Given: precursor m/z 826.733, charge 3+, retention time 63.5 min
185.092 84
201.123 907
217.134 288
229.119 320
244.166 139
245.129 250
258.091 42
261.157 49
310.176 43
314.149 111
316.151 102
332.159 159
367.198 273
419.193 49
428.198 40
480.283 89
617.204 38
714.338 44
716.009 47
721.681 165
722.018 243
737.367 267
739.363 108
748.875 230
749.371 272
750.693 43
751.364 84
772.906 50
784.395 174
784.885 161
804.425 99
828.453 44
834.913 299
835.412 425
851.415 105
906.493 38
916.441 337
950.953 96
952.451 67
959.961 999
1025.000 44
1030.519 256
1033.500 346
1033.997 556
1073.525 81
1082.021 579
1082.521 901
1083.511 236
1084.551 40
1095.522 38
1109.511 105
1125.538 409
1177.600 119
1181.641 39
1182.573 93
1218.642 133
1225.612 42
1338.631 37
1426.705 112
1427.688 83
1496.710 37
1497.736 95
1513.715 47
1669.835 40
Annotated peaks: internal-SP = 185.092; a(2) = 201.123; internal-PF-CO = 217.134; b(2) = 229.119; internal-PF = 245.129; internal-PC[+57.0215] = 258.091; y(2) = 310.176; internal-SPF-H2O = 314.149; b(3) = 316.151; internal-SPF = 332.159; y(3) = 367.198; internal-SPFS = 419.193; internal-PC[+57.0215]IG = 428.198; y(4) = 480.283; y(18)³⁺ = 721.681; y(18)³⁺ isotope = 722.018; y(6) = 737.367; y(12)²⁺ = 748.875; y(12)²⁺ isotope = 749.371; y(19)³⁺ = 750.693; y(13)²⁺ = 784.395; y(14)²⁺ = 834.913; y(14)²⁺ isotope = 835.412; y(7) = 851.415; y(15)²⁺ = 916.441; y(16)-H2O²⁺ = 950.953; y(8) = 952.451; y(16)²⁺ = 959.961; y(17)²⁺ = 1033.500; y(17)²⁺ isotope = 1033.997; y(18)²⁺ = 1082.021; y(18)²⁺ isotope = 1082.521; y(19)²⁺ = 1125.538
Likeliest peptide: DISPFSYTAPRYQTNPC[+57.0215]IGYK (confidence 0.99)
Molecular formula: C112H164N28O34S | Share of listed intensity explained: 78% | From protein: Integrin beta-5 (ITGB5, P18084) | Location: 186-206 | Protein's organism: Homo sapiens | Neutral mass: 2477.177 Da | Order not fixed by the main ion series: D1-I2, P10-Q13, P16-C17, Y20-K21

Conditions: The biological material was derived from Homo sapiens. The sample: strain: U2OS; treatment: untreated; time: 0 h; extract: His10-SUMO-2 conjugate purification (denaturing). Digest: trypsin. Dissociation method: HCD.